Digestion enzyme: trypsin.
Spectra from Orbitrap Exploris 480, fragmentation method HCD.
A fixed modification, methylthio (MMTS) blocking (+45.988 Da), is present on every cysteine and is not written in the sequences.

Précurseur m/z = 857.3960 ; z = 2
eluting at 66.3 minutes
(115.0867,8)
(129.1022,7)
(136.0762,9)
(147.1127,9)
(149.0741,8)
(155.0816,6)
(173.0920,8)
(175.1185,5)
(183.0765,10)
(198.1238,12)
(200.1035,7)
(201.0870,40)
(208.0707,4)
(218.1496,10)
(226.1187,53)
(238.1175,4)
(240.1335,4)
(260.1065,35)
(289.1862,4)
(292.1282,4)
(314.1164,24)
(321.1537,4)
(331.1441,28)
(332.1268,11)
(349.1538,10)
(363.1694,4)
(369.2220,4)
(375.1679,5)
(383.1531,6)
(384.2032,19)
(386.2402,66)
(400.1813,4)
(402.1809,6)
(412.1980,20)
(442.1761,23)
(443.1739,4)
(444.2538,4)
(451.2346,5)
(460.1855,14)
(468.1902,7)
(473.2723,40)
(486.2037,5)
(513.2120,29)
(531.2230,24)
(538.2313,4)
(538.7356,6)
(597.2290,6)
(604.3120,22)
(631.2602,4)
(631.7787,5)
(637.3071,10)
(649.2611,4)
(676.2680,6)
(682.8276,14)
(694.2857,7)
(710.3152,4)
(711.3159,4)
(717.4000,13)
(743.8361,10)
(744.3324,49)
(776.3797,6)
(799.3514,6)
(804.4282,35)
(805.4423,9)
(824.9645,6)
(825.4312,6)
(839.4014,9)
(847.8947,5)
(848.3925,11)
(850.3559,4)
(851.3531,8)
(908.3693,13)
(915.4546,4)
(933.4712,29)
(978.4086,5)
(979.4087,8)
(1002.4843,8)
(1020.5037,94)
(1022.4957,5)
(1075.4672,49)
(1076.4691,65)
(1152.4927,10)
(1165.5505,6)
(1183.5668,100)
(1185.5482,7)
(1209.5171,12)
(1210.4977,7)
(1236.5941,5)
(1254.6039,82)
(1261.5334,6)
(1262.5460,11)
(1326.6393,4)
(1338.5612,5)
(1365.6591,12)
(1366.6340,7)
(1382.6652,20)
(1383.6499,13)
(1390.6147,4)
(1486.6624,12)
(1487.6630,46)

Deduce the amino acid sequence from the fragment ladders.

Precursor m/z = 857.3960, charge = 2+, neutral mass = 1712.777 Da.

y-ion ladder, read starting at the C-terminus, from H2O plus a proton (19.018):
y1 147.1127: +128.0949 = K
y2 218.1496: +71.0369 = A
y3 289.1862: +71.0366 = A
y4 386.2402: +97.0540 = P
y5 473.2723: +87.0321 = S
y6 604.3120: +131.0397 = M
y7 717.4000: +113.0880 = L/I
y8 804.4282: +87.0282 = S
y9 933.4712: +129.0430 = E
y10 1020.5037: +87.0325 = S
y11 1183.5668: +163.0631 = Y
y12 1254.6039: +71.0371 = A
y13 1382.6652: +128.0613 = Q
Subtracting the last y ion from MH+: 331.12 = a stretch of undetermined residues

Here is the b series, read from the N-terminus and starting from a proton (1.007):
b2 201.0870: +200.0797 = possibly A + E (order not shown)
b3 332.1268: +131.0398 = M
b4 460.1855: +128.0587 = Q
b5 531.2230: +71.0375 = A
b6 694.2857: +163.0627 = Y

These singly charged ions give only part of the sequence: [gap 200.0797]MQAYSESLMSPAAK. L stands for leucine or isoleucine, which have the same mass.

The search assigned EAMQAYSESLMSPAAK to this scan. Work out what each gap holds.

200.0797 Da is EA, whose residues add up to 200.080.
Peptide mass: 1712.775 Da (calculated).

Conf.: confident
Peak identities: 129.1022: y1-H2O; 136.0762: imm Y; 147.1127: y1; 173.0920: a2; 183.0765: b2-H2O; 200.1035: QA internal; 201.0870: b2; 218.1496: y2; 240.1335: PAA internal; 260.1065: MQ internal; 289.1862: y3; 314.1164: b3-H2O; 331.1441: AMQ internal; 332.1268: b3; 363.1694: QAY internal; 386.2402: y4; 402.1809: AMQA internal; 442.1761: b4-H2O; 460.1855: b4; 473.2723: y5; 513.2120: b5-H2O; 531.2230: b5; 604.3120: y6; 682.8276: y13-H2O²⁺; 694.2857: b6; 717.4000: y7; 804.4282: y8; 848.3925: parent-H2O²⁺; 915.4546: y9-H2O; 933.4712: y9; 1002.4843: y10-H2O; 1020.5037: y10; 1165.5505: y11-H2O; 1183.5668: y11; 1236.5941: y12-H2O; 1254.6039: y12; 1382.6652: y13